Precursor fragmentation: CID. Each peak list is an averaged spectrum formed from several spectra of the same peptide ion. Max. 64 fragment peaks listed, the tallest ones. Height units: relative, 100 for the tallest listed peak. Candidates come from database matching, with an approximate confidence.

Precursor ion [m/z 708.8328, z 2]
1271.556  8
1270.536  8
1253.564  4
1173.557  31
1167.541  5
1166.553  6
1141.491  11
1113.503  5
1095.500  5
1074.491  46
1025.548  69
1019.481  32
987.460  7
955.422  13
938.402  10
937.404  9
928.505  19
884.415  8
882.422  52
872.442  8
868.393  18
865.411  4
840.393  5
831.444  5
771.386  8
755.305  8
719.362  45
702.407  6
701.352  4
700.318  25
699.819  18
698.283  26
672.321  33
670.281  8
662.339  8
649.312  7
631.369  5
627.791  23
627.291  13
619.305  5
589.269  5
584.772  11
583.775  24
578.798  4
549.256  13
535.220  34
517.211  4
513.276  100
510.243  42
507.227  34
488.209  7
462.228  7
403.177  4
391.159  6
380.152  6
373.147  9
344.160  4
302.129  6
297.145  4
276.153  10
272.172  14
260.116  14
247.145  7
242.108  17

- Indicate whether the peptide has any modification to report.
  No, none to report.

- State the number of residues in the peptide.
  The peptide is 11 residues long.

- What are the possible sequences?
  YSFHYGLSWEK
Estimated confidence: confident

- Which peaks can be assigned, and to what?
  {"276.153": "y2", "380.152": "b3-H2O", "462.228": "y3", "507.227": "a4", "510.243": "y8^2+", "517.211": "b4-H2O", "535.220": "b4", "549.256": "y4", "583.775": "y9^2+", "627.291": "y10^2+", "662.339": "y5", "670.281": "a5", "698.283": "b5", "699.819": "precursor-H2O^2+", "700.318": "precursor-NH3^2+", "701.352": "y6-H2O", "719.362": "y6", "755.305": "b6", "840.393": "a7", "868.393": "b7", "882.422": "y7", "937.404": "b8-H2O", "938.402": "b8-H2O iso1", "955.422": "b8", "1019.481": "y8", "1113.503": "a9", "1141.491": "b9", "1166.553": "y9", "1167.541": "y9 iso1", "1253.564": "y10", "1270.536": "b10", "1271.556": "b10 iso1"}

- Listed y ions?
  y2, y3, y4, y5, y6, y7, y8, y9 and y10.

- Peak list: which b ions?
  b4, b5, b6, b7, b8, b9 and b10.